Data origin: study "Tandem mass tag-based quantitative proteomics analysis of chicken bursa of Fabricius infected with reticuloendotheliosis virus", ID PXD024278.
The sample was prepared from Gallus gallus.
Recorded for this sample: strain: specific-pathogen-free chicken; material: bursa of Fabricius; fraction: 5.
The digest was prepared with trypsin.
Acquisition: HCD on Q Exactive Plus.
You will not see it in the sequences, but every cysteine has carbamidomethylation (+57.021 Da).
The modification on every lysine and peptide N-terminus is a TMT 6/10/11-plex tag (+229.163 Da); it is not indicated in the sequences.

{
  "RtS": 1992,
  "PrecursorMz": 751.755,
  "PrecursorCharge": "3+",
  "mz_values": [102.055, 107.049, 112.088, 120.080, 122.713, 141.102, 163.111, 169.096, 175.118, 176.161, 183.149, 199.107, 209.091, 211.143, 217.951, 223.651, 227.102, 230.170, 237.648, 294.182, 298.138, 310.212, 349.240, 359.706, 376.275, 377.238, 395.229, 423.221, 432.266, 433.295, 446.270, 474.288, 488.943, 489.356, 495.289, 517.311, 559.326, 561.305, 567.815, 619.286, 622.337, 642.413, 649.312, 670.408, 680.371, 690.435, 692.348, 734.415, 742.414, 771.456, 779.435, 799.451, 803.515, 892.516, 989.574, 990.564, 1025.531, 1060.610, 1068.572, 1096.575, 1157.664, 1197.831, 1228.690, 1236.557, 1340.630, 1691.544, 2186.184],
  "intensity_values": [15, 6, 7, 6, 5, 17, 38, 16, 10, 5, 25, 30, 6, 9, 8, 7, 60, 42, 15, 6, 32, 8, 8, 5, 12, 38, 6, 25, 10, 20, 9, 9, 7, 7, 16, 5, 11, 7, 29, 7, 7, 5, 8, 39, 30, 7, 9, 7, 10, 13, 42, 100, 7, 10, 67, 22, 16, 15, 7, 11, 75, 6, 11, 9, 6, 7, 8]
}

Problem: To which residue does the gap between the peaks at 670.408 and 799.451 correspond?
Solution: The spacing of 129.043 matches glutamate (E), whose residue mass is 129.043.

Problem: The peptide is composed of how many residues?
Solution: A total of 19 residues.

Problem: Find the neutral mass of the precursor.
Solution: By the relation M = (m/z − 1.00728) × 3, M is 2252.243 Da.

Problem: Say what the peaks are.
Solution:
mz,ion
175.12,y1
446.27,y4
517.31,y5
680.37,y6
779.44,y7
892.52,y8
989.57,y9
495.29,y9²⁺
1060.61,y10
1157.66,y11
1228.69,y12
377.24,b1
474.29,b2
670.41,b4
799.45,b5
1025.53,b7
1096.58,b8
349.24,a1
642.41,a4
771.46,a5
141.10,AP-CO internal
169.10,AP internal
183.15,PI-CO internal
199.11,EP-CO internal
209.09,EP-H2O internal
211.14,PI internal
227.10,EP internal
298.14,PEA internal
310.21,PIV internal
423.22,PPVE internal
649.31,PPVEPE internal
102.06,imm(E)
112.09,imm(R-NH3)
120.08,imm(F)
230.17,cleaved tag

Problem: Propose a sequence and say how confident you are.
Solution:
1. FPPVEPEAPAPIVYASIAR (confidence 0.99)

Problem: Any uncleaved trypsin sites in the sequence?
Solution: None were missed.

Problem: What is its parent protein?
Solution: Docking protein 3 (DOK3, A3R064), residues 294 to 312.

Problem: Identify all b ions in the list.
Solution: b1, b2, b4, b5, b7 and b8.

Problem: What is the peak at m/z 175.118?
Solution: You are looking at y1 at m/z 175.118, which corresponds to the last residue (R), charge 1+.